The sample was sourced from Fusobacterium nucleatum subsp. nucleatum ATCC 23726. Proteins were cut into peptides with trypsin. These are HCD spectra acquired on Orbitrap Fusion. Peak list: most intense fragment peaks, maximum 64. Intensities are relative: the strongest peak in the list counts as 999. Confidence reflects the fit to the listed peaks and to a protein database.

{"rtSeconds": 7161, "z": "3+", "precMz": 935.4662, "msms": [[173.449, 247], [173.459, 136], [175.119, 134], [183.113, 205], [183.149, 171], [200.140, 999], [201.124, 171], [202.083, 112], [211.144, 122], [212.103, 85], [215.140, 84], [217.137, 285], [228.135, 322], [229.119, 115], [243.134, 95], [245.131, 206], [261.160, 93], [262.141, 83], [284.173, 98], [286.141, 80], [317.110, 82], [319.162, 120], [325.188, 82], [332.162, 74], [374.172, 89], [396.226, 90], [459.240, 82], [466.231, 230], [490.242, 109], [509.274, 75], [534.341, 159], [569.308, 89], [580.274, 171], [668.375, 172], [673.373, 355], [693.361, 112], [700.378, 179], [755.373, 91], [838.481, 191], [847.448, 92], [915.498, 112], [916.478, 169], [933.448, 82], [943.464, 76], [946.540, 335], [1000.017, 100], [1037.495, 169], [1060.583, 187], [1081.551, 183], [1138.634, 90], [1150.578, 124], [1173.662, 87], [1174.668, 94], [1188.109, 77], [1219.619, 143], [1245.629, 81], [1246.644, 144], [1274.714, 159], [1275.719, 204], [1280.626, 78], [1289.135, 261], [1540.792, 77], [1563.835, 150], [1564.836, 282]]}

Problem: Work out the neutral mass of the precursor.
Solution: Result 2803.377 Da; calc: (m/z − 1.00728) × 3.

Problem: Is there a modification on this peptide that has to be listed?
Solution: Modifications to report: none.

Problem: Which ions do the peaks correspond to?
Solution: 262.14 (y2), 319.16 (y3), 466.23 (y4), 580.27 (y5), 693.36 (y6), 1037.50 (y9), 1150.58 (y10), 1000.02 (y17^2+), 1081.55 (y18^2+), 1188.11 (y20^2+), 1245.63 (y21^2+), 1289.14 (y22^2+), 228.14 (b2), 1246.64 (y11-17), 1280.63 (y22-17^2+), 200.14 (a2), 317.11 (internal-SDN)

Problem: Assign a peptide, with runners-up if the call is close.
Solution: NISDNVYEAIREHLLSQELNFGDK (99%)

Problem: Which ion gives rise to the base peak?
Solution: The peak at m/z 200.140 comes from a2, that is, the first 2 residues (NI), charge 1+, minus CO.

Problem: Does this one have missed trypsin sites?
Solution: Total missed: 1 (after R11).

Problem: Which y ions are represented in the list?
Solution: y2, y3, y4, y5, y6, y9, y10, y17, y18, y20, y21 and y22.

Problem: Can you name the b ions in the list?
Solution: b2.